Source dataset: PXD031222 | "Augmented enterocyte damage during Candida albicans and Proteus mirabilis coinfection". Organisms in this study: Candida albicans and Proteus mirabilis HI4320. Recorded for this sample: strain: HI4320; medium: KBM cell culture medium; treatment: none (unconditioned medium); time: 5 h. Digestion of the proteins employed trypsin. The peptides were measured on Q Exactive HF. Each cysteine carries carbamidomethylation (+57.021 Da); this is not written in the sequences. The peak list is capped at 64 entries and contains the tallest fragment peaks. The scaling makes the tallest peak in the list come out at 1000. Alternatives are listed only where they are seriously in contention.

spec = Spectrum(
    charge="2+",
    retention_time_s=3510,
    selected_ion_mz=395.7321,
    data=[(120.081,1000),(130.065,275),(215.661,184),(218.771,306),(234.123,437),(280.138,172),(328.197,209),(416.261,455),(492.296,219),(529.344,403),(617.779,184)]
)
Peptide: NFLALGR (prob. 0.90)
Modifications: none
Calculated monoisotopic mass: 789.4497 Da
Error: -0.1 ppm
Matched intensity: 65%
Source protein: ABC transporter, ATP-binding and permease protein (cydD, B4EV87)
Position in protein: 194-200
Neutral mass: 789.450 Da
Residues whose order the peaks leave open: N1-F2, A4-R7
Marked peaks:
ion	m/z
y4	416.261
y5	529.344
y3-NH3	328.197
a2	234.123
Imm-F	120.081